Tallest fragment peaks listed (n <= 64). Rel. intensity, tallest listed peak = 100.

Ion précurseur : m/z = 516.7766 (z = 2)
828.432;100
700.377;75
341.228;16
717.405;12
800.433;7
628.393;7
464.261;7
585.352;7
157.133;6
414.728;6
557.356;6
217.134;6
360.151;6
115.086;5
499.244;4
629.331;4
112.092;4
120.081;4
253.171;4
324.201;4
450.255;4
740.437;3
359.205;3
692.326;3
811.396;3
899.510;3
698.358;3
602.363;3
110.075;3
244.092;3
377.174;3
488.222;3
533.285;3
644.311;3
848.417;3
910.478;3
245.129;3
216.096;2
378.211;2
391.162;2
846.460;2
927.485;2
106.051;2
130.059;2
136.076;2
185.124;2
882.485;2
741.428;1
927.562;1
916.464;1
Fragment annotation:
ion	m/z
y1	106.051
y6	692.326
y7	848.417
b3	341.228
b5	585.352
b6	700.377
b7	828.432
b7++	414.728
b8++	464.261
b3-NH3	324.201
b7-NH3	811.396
b8-NH3	910.478
a2	157.133
a5	557.356
DQ-CO internal	216.096
PF-CO internal	217.134
DQ internal	244.092
PF internal	245.129
FDQ internal	391.162
imm F	120.081
Suggested sequence: ALRPFDQVS, 0.99
Modifications: none; Error: -1.3 ppm; Bond coverage: 6 of 8; Precursor neutral mass: 1031.539 Da; Termini: one end was not made by the enzyme

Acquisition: Conditions of this sample: organism: Hordeum vulgare; strain: Golden Promise; material: embryo; extract: phosphopeptide enrichment (HAMMOC, titania). Proteins were proteolysed with trypsin. Mass spectrometer used: TripleTOF 5600.